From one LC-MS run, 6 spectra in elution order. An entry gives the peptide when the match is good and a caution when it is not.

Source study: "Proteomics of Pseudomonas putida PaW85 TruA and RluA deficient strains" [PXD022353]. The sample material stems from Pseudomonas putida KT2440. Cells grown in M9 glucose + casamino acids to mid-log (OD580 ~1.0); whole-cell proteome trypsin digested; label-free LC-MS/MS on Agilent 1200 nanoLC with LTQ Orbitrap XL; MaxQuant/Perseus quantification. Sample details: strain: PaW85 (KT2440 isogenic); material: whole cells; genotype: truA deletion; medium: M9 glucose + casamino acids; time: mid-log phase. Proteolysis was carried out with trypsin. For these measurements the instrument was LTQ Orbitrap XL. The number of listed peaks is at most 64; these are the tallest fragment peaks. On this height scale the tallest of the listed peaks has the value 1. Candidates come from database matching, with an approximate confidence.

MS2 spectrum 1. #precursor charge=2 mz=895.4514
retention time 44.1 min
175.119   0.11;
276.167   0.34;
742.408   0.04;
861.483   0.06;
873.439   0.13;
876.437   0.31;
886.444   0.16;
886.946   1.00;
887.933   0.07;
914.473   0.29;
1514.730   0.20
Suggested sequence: RTGAVKEGDEVVGSETR
Certainty: 90%
Annotated peaks: [(175.119, "y1"), (276.167, "y2"), (876.437, "y8"), (742.408, "b7"), (914.473, "b9"), (1514.730, "b15"), (886.444, "prec-H2O++"), (886.946, "prec-NH3++")]

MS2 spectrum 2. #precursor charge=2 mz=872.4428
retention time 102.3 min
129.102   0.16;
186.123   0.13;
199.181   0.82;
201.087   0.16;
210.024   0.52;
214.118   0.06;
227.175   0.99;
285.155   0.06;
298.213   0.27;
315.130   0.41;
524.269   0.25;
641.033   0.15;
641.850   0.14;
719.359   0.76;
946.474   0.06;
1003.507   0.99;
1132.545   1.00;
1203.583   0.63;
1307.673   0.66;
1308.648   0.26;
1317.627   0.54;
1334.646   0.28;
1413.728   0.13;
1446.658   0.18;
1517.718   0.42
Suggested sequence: LLAENAEGNLSEEQVK
Certainty: 99%
Annotated peaks: [(719.359, "y6"), (946.474, "y8"), (1003.507, "y9"), (1132.545, "y10"), (1203.583, "y11"), (1317.627, "y12"), (1446.658, "y13"), (1517.718, "y14"), (227.175, "b2"), (298.213, "b3"), (129.102, "y1-H2O"), (524.269, "b5-NH3"), (199.181, "a2"), (201.087, "int(AE)"), (285.155, "int(GNL)"), (315.130, "int(AEN)")]

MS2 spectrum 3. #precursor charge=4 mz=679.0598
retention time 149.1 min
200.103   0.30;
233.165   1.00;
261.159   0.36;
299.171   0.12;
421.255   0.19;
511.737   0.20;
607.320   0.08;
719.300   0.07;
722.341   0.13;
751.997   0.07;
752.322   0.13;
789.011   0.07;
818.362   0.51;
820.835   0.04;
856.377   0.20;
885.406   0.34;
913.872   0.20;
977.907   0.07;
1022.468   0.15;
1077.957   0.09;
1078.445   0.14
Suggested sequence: FLAQVAEKDAGDDEAMHYDADFVR
Certainty: 90%
Annotated peaks: [(421.255, "y3"), (607.320, "y5"), (722.341, "y6"), (885.406, "y7"), (1022.468, "y8"), (511.737, "y8++"), (820.835, "y14++"), (913.872, "y16++"), (977.907, "y17++"), (1077.957, "y19++"), (751.997, "y20+++"), (818.362, "y22+++"), (261.159, "b2"), (233.165, "a2"), (200.103, "int(AQ)"), (299.171, "int(AQV)")]

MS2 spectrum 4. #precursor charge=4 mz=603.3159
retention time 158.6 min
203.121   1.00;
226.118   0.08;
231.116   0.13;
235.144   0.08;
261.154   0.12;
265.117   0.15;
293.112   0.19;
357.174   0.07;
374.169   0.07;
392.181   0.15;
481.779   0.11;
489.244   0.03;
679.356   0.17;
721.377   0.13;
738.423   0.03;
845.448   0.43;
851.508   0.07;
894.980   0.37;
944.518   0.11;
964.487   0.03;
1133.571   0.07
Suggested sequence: MVEYVVSLDKLGVHDVEHVGGK
Certainty: 90%
Annotated peaks: [(261.154, "y3"), (489.244, "y9++"), (1133.571, "y11"), (845.448, "y16++"), (894.980, "y17++"), (944.518, "y18++"), (231.116, "b2"), (203.121, "a2"), (265.117, "int(EY-CO)"), (293.112, "int(EY)"), (374.169, "int(VEY-H2O)"), (392.181, "int(VEY)")]

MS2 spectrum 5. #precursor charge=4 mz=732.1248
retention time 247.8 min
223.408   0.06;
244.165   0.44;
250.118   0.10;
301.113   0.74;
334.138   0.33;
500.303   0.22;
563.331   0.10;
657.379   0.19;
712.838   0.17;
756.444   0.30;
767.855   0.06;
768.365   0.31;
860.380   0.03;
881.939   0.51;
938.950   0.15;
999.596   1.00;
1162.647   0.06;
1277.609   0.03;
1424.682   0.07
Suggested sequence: ADFVVASIFVNPLQFGANEDLDKYPR
Certainty: 60%
Annotated peaks: [(563.331, "y4"), (1277.609, "y11"), (1424.682, "y12"), (712.838, "y12++"), (881.939, "y15++"), (938.950, "y16++"), (334.138, "b3"), (767.855, "y13-H2O++"), (768.365, "y13-NH3++")]

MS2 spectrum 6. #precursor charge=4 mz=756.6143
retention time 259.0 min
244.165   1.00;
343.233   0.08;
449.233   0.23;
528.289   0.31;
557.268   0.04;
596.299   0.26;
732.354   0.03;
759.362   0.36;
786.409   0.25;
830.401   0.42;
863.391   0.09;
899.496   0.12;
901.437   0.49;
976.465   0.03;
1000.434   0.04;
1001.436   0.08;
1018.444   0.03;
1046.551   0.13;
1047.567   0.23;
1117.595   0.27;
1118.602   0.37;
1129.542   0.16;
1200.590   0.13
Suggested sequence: TVLEMTGMLAAFSDQDLADIAAYFSSQK
Certainty: 90%
Annotated peaks: [(449.233, "y4"), (596.299, "y5"), (759.362, "y6"), (830.401, "y7"), (901.437, "y8"), (1129.542, "y10"), (1200.590, "y11"), (732.354, "b7"), (863.391, "b8"), (976.465, "b9")]